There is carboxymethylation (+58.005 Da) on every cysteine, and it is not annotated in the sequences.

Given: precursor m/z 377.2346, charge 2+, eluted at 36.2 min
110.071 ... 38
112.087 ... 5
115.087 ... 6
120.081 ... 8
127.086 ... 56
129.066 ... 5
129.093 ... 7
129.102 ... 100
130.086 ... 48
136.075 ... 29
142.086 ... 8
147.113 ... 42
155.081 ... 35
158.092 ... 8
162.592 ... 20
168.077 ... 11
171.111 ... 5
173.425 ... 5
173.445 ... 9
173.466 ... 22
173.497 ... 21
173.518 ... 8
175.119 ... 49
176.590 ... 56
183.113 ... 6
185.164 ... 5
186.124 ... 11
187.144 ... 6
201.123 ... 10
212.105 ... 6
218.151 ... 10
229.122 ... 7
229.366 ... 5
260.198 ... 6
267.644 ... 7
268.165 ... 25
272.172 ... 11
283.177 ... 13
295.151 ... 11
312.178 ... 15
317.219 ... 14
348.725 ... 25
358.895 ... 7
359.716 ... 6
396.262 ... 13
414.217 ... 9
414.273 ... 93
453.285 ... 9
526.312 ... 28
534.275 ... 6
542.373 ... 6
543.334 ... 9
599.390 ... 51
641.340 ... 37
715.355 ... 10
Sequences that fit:
1) GPGKPGLK (99%)
PTMs: none
Calculated monoisotopic mass: 752.4545 Da
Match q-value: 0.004
Cleavage: one end was not made by the enzyme
Stretches of unproven order: none
Matched peaks: 147.113 [y1+], 260.198 [y2+], 317.219 [y3+], 414.273 [y4+], 542.373 [y5+], 599.390 [y6+], 348.725 [y7++], 155.081 [b2+], 212.105 [b3+], 129.102 [y1-H2O+], 130.086 [y1-NH3+], 396.262 [y4-H2O+], 127.086 [a2+], 268.165 [internal-PGL], 283.177 [internal-PGK]

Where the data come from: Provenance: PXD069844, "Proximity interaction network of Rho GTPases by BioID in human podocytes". The sample material stems from Homo sapiens. Conditions of this sample: material: immortalized podocytes, streptavidin pulldown. enzyme=trypsin. The instrument used was Orbitrap Fusion.